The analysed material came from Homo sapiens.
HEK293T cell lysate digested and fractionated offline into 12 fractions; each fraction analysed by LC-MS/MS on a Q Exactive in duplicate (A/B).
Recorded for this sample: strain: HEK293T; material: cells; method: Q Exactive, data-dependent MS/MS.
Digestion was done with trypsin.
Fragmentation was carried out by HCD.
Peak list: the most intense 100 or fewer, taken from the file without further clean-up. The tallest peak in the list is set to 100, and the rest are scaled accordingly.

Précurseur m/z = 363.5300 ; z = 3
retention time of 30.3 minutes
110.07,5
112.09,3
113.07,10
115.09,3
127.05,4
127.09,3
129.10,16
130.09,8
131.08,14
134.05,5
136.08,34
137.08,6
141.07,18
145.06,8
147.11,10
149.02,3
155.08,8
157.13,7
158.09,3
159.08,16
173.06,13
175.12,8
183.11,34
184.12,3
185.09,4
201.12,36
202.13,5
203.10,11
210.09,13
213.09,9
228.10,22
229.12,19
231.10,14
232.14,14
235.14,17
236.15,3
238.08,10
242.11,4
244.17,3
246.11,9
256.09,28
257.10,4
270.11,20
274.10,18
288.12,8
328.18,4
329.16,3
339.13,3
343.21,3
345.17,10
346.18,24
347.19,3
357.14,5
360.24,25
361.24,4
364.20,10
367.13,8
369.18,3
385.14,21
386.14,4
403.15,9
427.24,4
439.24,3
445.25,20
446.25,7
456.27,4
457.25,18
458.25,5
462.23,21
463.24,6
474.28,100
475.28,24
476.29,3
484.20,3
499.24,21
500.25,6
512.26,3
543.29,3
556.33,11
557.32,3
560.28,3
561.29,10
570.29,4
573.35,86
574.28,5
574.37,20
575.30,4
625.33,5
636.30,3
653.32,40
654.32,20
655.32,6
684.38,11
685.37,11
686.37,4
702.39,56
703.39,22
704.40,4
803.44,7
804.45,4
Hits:
#1 LDGTEVNGRK (99%)
Mods: none
Chemical formula: C44H77N15O17
Calculated monoisotopic mass: 1087.5622 Da
Mass error: +5.5 ppm
From protein: Serine/arginine-rich splicing factor 4 (SRSF4, Q08170)
Species: Homo sapiens
Measured neutral mass: 1087.568 Da
Peak identities:
R-NH3 immonium: 112.09
y1-H2O: 129.10
y1-NH3: 130.09
y1: 147.11
a2: 201.12
a2 M+1: 202.13
b2: 229.12
int DGT-H2O: 256.09
int DGT-H2O M+1: 257.10
int GTE-H2O: 270.11
int DGT: 274.10
int GTE: 288.12
int NGR: 328.18
y3-NH3: 343.21
y3: 360.24
y3 M+1: 361.24
b4-H2O: 369.18
int DGTE: 403.15
int VNGR: 427.24
y4-H2O: 456.27
y4-NH3: 457.25
y4-NH3 M+1: 458.25
y4: 474.28
y4 M+1: 475.28
y4 M+2: 476.29
y5: 573.35
y6-H2O: 684.38
y6-NH3: 685.37
y6-NH3 M+1: 686.37
y6: 702.39
y6 M+1: 703.39
y6 M+2: 704.40
y7: 803.44
y7 M+1: 804.45